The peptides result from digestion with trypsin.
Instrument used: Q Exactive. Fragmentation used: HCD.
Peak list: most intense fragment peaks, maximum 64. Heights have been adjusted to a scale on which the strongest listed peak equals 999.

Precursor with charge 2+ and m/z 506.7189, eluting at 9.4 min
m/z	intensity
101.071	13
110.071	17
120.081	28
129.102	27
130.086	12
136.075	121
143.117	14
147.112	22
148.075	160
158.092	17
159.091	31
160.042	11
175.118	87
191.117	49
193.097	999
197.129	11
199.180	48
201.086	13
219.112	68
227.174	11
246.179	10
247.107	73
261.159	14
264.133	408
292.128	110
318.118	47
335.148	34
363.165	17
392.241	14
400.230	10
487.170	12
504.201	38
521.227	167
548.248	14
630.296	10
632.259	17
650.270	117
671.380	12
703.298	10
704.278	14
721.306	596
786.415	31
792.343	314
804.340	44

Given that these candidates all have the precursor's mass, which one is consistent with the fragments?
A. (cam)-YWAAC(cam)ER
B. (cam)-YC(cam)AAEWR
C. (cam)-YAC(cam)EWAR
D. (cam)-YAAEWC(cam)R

Answer: D

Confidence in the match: 0.85
Peak assignments: 136.075 is imm Y, 158.092 is y1-NH3, 159.091 is imm W, 175.118 is y1, 193.097 is a1, 201.086 is internal-AE, 264.133 is a2, 292.128 is b2, 335.148 is y2, 363.165 is b3, 504.201 is y3-NH3, 521.227 is y3, 632.259 is y4-H2O, 650.270 is y4, 703.298 is y5-H2O, 704.278 is y5-NH3, 721.306 is y5, 792.343 is y6